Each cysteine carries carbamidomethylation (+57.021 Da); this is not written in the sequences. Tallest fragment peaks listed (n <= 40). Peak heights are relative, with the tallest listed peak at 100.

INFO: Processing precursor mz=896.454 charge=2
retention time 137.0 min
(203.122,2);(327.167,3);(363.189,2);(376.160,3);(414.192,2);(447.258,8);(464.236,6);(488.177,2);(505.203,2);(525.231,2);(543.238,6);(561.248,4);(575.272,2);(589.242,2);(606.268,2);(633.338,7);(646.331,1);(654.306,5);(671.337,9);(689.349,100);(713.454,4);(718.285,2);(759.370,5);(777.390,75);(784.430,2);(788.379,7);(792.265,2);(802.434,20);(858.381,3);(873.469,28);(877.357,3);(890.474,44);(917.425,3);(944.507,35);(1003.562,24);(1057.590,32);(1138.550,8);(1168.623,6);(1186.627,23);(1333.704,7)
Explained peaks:
mz,ion
363.189,y3 +SEK
464.236,y4 +T
689.349,y6 +PQ
802.434,y7 +L
873.469,y8 +A
944.507,y9 +A
1057.590,y10 +L
1186.627,y11 +E
1333.704,y12 +F
606.268,b5
575.272,y5-NH3
671.337,y6-H2O
1168.623,y11-H2O
589.242,b5-NH3
718.285,b6-NH3
203.122,a2
327.167,int PQT
376.160,int NNF
505.203,int NNFE
543.238,int PQTSE
ID: VMNNFELAALPQTSEK [99%]
Mods: none | Intensity explained: 58% | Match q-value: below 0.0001 | Residues whose order the peaks leave open: V1-N4, P11-Q12, S14-K16

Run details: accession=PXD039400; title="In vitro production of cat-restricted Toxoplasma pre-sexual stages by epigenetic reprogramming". Species listed for the study: Homo sapiens and Toxoplasma gondii RH. Conditions of this sample: strain: RH AP2XII-1 mAID / AP2XI-2 mAID; material: infected human foreskin fibroblast cells; genotype: AP2XII-1 and AP2XI-2 conditional double knockdown (auxin-inducible degron); treatment: indole-3-acetic acid (AP2 depletion); time: 48 h; medium: DMEM with 10% fetal bovine serum. The proteins had been digested by trypsin. Spectra were acquired on Q Exactive HF.